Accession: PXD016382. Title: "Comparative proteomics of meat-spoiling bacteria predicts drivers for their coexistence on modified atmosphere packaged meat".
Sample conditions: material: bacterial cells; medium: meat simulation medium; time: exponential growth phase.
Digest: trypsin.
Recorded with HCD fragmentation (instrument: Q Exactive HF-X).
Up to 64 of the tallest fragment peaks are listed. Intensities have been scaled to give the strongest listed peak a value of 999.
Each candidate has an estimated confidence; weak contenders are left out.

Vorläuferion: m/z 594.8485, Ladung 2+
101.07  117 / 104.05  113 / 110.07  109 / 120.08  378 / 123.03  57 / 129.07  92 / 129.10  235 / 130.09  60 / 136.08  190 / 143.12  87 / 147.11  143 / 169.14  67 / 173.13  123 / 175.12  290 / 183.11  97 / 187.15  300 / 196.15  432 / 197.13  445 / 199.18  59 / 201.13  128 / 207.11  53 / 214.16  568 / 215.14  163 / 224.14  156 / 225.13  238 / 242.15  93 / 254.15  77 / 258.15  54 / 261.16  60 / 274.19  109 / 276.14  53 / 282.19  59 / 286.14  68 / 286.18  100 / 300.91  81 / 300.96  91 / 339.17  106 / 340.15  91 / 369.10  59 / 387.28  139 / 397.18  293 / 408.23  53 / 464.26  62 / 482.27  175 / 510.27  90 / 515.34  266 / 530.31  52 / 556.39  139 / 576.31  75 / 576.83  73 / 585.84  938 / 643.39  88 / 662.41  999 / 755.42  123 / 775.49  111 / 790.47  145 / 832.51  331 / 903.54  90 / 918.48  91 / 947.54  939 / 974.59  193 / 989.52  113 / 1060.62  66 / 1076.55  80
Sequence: QIDGIFQIVR
Conf.: near certain
Chemical formula: C54H89N15O15
Calculated monoisotopic mass: 1187.6663 Da
Matched intensity: 56%
Backbone bonds with an ion: 9 of 9
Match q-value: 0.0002
From protein: LacI family DNA-binding transcriptional regulator (RAK27_02820, A0AAW9JPS0)
Residues: 114-123
Measured neutral mass: 1187.682 Da
Order taken from the database: none
Fragment ions:
- 101.07: a1
- 120.08: imm. F
- 175.12: y1
- 214.16: a2
- 224.14: b2-H2O
- 225.13: b2-NH3
- 242.15: b2
- 274.19: y2
- 276.14: int(FQ)
- 286.14: int(IDG)
- 339.17: b3-H2O
- 340.15: b3-NH3
- 387.28: y3
- 397.18: b4-NH3
- 510.27: b5-NH3
- 515.34: y4
- 585.84: parent-H2O(2+)
- 662.41: y5
- 775.49: y6
- 832.51: y7
- 947.54: y8
- 1060.62: y9
Likely co-fragmented peptide: TIALFINQIR, 2+, precursor 594.87. Ions: b2 215.14, b3 286.18, y4 530.31, y5 643.39, y6 790.47, y8 974.59